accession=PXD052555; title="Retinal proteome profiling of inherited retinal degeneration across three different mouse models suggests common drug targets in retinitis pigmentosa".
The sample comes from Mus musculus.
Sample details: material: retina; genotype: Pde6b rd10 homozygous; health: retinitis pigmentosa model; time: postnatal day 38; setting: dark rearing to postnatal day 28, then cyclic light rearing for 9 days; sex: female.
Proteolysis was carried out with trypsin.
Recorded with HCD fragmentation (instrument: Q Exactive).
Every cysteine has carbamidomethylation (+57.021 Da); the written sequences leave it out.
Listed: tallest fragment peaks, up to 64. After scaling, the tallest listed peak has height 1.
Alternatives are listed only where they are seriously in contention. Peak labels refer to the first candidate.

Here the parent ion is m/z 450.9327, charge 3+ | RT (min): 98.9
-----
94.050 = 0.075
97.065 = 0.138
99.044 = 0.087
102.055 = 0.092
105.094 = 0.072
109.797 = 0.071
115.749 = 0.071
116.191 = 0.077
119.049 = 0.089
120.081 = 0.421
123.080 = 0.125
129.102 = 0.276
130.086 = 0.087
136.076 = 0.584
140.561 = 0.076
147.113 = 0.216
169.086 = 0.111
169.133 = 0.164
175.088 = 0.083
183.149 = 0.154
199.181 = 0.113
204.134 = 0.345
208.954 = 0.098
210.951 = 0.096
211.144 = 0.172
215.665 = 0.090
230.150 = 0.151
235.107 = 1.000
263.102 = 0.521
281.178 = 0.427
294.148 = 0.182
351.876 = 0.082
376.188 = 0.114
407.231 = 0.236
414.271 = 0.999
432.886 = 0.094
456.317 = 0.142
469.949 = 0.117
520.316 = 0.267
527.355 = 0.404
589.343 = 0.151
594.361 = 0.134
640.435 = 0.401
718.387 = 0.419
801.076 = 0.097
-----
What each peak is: {"147.113": "y1 +K", "294.148": "y2 +M[Oxidation]", "407.231": "y3 +L", "520.316": "y4 +L", "594.361": "y10(2+)", "589.343": "b5", "718.387": "b6 +E", "129.102": "y1-H2O", "130.086": "y1-NH3", "230.150": "y2-CH4SO", "456.317": "y4-CH4SO", "102.055": "Imm-E", "136.076": "Imm-Y"}
Interpretation: YGRIVEILLM[Oxidation]K, 0.99
Neutral mass: 1349.776 Da
Apparently also in the isolation window: DFLIPIGK (2+, m/z 451.77): y2 204.134, b2 263.102, b3 376.188, y4 414.271, y5 527.355, y6 640.435